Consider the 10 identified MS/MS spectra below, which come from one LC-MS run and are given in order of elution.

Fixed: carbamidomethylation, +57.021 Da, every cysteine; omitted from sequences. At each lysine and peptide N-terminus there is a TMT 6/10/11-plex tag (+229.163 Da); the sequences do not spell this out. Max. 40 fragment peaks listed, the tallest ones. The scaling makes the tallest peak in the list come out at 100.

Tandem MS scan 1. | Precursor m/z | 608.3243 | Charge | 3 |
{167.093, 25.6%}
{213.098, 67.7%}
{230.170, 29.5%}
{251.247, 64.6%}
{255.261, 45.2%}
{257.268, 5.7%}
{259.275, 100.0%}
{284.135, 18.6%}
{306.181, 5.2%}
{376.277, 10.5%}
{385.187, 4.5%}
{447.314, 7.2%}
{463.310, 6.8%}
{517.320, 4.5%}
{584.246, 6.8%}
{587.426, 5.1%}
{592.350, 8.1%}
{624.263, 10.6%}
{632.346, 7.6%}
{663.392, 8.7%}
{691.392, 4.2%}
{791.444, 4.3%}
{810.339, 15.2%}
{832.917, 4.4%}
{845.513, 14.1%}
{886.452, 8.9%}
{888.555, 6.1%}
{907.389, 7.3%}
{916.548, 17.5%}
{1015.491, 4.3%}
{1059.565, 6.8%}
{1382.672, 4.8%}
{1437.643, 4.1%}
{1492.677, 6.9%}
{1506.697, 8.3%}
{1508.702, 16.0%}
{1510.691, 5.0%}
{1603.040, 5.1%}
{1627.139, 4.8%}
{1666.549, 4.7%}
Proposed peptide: STVDRDEQAESK - 0.90
Peak labels:
230.170,whole tag
376.277,y1
463.310,y2
517.320,b3
592.350,y3
632.346,b4
663.392,y4
791.444,y5
886.452,b6-17
1015.491,b7-17

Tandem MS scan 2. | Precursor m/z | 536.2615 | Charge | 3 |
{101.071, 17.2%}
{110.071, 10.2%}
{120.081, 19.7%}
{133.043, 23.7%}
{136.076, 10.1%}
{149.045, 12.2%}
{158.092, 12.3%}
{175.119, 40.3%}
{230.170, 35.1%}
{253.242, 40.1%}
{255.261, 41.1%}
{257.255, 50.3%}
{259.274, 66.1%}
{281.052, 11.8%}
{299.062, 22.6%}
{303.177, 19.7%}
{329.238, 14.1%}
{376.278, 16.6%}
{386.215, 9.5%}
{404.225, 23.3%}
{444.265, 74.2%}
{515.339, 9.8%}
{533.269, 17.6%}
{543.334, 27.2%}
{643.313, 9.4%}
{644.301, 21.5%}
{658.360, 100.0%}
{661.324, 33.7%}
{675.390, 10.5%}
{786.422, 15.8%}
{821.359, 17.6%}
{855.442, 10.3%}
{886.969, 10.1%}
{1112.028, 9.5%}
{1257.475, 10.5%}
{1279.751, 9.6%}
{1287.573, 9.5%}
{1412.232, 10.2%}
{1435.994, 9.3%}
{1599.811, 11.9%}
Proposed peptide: VDVDQCQETGAR - 0.99
Peak labels:
101.071,imm. Q
133.043,imm. C(cam)
158.092,y1-17
175.119,y1
230.170,whole tag
303.177,y3
329.238,b1
386.215,y4-18
404.225,y4
444.265,b2
515.339,a3
533.269,y5
543.334,b3
643.313,y6-18
644.301,y6-17
658.360,b4
661.324,y6
786.422,b5
821.359,y7
1287.573,b9-17

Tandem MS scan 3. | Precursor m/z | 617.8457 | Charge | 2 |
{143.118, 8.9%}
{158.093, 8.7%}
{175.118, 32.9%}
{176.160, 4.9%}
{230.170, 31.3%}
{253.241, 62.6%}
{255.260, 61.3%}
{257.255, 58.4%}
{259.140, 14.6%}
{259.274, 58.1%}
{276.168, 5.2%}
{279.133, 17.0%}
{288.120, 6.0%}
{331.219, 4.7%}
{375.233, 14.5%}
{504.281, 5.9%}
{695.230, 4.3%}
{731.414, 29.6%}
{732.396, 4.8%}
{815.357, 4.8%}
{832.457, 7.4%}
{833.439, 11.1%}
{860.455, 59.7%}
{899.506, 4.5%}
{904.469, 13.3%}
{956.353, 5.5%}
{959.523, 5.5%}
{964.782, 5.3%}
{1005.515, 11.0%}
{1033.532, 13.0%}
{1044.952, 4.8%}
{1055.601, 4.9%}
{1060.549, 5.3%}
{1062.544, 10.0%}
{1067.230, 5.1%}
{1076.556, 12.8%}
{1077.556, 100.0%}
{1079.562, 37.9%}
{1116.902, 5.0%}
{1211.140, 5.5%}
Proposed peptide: TATDLEVTR - 0.99
Peak labels:
158.093,y1-17
175.118,y1
230.170,whole tag
259.140,y2-17
276.168,y2
288.120,int ATD
331.219,b1
375.233,y3
504.281,y4
731.414,b5
732.396,y6
832.457,a6
833.439,y7
860.455,b6
904.469,y8
959.523,b7

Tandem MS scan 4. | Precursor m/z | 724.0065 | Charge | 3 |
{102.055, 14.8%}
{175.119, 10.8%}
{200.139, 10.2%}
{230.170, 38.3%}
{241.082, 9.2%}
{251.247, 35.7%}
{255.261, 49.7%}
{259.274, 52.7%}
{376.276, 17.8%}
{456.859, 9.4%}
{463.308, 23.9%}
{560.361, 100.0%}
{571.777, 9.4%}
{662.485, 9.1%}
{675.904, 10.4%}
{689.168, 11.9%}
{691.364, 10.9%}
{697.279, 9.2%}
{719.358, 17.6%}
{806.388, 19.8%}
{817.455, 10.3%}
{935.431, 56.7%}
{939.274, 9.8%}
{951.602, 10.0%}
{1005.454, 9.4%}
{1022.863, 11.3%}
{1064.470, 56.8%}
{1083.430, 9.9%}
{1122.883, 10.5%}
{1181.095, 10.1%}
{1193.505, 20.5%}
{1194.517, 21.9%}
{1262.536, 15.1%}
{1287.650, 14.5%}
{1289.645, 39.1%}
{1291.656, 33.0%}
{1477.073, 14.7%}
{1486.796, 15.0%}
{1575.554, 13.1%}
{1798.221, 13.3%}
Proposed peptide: LCSESEEECEQPSK - 0.99
Peak labels:
102.055,imm. E
230.170,whole tag
376.276,y1
463.308,y2
560.361,y3
691.364,a4
719.358,b4
806.388,b5
817.455,y5
935.431,b6
1064.470,b7
1193.505,b8
1194.517,b8 isotope

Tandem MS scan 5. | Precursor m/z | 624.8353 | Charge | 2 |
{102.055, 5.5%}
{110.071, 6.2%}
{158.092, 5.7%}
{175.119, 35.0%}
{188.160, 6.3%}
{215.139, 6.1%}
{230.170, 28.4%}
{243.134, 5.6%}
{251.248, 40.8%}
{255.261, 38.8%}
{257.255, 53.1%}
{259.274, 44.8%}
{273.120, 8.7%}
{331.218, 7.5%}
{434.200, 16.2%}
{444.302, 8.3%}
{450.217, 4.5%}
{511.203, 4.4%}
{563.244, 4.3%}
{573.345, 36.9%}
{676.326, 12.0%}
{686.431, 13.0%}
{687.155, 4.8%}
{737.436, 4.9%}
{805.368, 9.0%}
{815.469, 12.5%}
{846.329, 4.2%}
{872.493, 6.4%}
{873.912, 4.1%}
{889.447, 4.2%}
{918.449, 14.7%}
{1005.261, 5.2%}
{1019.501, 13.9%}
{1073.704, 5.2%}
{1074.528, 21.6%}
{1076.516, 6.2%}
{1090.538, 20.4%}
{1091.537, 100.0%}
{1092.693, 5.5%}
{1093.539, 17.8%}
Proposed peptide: TLELEGSDR - 0.99
Peak labels:
102.055,imm. E
158.092,y1-17
175.119,y1
230.170,whole tag
273.120,y2-17
331.218,b1
434.200,y4
444.302,b2
563.244,y5
573.345,b3
676.326,y6
686.431,b4
805.368,y7
815.469,b5
872.493,b6
918.449,y8

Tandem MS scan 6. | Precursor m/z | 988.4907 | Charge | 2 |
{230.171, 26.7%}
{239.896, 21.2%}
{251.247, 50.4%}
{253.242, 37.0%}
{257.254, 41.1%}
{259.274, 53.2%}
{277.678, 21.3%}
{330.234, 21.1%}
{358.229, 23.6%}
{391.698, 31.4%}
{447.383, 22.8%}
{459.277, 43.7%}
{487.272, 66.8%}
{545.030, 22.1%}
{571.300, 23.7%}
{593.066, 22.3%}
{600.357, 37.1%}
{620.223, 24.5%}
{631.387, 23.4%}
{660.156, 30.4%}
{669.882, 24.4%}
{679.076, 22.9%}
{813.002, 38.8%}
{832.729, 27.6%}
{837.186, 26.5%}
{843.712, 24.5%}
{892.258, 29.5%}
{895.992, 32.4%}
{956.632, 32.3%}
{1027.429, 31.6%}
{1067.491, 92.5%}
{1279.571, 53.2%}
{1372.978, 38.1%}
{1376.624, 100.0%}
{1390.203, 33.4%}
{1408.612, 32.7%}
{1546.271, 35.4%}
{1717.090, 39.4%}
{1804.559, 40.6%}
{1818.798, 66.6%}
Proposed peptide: QELPPDQAEYCIQR - 0.90
Peak labels:
230.171,whole tag
330.234,a1
358.229,b1
459.277,a2
487.272,b2
600.357,b3
1067.491,y8
1279.571,y10
1376.624,y11

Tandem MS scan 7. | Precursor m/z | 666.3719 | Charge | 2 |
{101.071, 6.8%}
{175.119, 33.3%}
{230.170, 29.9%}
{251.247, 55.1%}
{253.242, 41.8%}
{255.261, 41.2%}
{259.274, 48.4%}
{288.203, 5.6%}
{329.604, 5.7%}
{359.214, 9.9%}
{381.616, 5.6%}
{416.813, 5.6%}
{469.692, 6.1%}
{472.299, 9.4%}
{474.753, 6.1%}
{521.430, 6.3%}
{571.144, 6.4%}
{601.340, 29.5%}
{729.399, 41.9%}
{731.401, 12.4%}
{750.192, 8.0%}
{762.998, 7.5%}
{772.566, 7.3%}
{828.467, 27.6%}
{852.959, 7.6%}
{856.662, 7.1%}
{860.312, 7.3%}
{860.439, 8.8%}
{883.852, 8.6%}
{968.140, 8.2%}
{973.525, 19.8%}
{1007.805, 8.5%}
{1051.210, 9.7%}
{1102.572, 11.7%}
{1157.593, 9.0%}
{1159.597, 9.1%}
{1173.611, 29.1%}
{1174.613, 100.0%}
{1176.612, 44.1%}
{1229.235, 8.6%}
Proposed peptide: ELEQVISER - 0.99
Peak labels:
101.071,imm. Q
175.119,y1
230.170,whole tag
359.214,b1
472.299,b2
601.340,b3
729.399,b4
731.401,y6
828.467,b5
860.439,y7
973.525,y8

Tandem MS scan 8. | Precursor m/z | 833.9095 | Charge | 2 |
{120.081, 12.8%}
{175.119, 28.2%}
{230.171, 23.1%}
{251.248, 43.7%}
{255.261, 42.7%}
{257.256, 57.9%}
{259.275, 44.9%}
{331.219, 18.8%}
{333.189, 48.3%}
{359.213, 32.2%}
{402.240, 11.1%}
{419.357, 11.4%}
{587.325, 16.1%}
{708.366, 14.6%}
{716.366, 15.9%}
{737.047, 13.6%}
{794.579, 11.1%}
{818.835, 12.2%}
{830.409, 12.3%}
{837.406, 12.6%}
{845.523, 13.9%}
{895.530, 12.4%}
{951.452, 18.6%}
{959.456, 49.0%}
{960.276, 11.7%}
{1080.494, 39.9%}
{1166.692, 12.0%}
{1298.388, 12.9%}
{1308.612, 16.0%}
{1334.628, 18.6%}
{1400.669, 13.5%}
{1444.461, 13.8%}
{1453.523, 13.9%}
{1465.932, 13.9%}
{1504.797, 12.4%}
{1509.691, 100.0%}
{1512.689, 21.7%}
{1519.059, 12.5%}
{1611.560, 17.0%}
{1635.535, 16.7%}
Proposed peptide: EIDENEFIDASR - 0.99
Peak labels:
120.081,imm. F
175.119,y1
230.171,whole tag
331.219,a1
333.189,y3
359.213,b1
587.325,b3
708.366,y6
716.366,b4
830.409,b5
837.406,y7
951.452,y8
959.456,b6
1080.494,y9
1308.612,y11
1334.628,b9

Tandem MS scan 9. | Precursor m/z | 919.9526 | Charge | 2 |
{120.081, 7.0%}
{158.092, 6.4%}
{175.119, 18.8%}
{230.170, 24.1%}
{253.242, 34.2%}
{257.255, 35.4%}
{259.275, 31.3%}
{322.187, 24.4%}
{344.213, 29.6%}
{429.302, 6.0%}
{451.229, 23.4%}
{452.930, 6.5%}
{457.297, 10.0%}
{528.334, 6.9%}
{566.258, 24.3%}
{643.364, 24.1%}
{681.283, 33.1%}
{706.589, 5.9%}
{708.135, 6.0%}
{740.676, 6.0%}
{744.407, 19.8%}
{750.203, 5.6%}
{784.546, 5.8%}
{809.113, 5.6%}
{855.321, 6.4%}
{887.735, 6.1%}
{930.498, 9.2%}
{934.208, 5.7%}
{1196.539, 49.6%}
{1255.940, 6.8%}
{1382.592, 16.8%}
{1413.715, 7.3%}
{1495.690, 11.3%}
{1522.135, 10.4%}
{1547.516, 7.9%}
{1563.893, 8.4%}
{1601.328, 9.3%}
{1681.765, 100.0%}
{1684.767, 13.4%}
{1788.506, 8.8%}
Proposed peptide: NLADTVSIDDDEFR - 0.99
Peak labels:
120.081,imm. F
158.092,y1-17
175.119,y1
230.170,whole tag
322.187,y2
344.213,b1
429.302,a2
451.229,y3
457.297,b2
528.334,b3
566.258,y4
643.364,b4
681.283,y5
744.407,b5
1196.539,y10
1495.690,y13

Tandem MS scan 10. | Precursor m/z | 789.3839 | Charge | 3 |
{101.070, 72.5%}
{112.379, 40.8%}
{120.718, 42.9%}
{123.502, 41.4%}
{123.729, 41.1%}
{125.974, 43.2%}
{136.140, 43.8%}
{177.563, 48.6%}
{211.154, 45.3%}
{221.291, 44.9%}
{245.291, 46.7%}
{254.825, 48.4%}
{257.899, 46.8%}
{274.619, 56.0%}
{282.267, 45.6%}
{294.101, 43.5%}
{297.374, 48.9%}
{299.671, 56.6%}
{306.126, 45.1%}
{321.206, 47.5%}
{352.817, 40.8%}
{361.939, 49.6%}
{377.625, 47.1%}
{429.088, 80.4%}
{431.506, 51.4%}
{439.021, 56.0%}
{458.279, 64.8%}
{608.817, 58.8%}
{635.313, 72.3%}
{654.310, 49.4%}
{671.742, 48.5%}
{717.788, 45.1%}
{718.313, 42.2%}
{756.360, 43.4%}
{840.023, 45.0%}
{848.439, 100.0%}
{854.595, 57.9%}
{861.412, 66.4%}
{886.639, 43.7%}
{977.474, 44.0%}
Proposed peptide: EVFNEELEASQPEPTDFR - 0.90
Peak labels:
101.070,imm. Q
458.279,b2
635.313,y5
848.439,b5
861.412,y7
977.474,b6

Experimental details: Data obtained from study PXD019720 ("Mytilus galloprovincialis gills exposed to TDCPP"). Species sampled: Mytilus galloprovincialis. Recorded for this sample: run type: fraction series; material: gills; mixed conditions: control, solvent control (acetone) and TDCPP 10 µg/L at 7 and 28 days; extract: high pH reversed-phase peptide fraction; fraction: fraction 1. Enzyme: trypsin. Acquisition instrument: LTQ Orbitrap Elite.